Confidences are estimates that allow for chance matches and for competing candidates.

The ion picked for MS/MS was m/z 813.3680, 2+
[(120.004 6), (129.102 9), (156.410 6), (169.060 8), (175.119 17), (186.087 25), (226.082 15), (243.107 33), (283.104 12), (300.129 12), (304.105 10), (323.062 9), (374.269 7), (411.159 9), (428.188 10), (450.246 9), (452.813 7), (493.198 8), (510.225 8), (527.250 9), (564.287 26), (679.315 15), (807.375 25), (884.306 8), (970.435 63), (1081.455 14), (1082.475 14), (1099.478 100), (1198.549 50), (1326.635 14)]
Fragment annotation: b2-NH3 at 169.060, y1 at 175.119, b2 at 186.087, internal QN at 243.107, b3-NH3 at 283.104, b3 at 300.129, b4-NH3 at 411.159, b4 at 428.188, y4 at 450.246, b5-NH3 at 510.225, b5 at 527.250, y5 at 564.287, y6 at 679.315, y7 at 807.375, y8 at 970.435, y9-H2O at 1081.455, y9 at 1099.478, y10 at 1198.549
First choice: GQNQVEYQDNGFAR
Reliability: 0.99
Theoretical neutral mass: 1624.7230 Da
Precursor error: -1.0 ppm
Explained intensity: 79%
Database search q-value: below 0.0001

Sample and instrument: The biological source of the sample is Maribacter sp. MAR_2009_72. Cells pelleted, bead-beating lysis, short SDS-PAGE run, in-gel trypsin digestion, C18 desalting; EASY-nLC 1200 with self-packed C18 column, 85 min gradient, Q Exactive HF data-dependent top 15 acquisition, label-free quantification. Recorded for this sample: strain: MAR_2009_72 (DSM 29384); material: cells; medium: HaHa_100V with 0.3 g/L casamino acids; treatment: galactose; dose: 2 g/L; time: harvest at OD600 0.25. Proteolysis: trypsin. MS/MS on Q Exactive HF, fragmentation by HCD.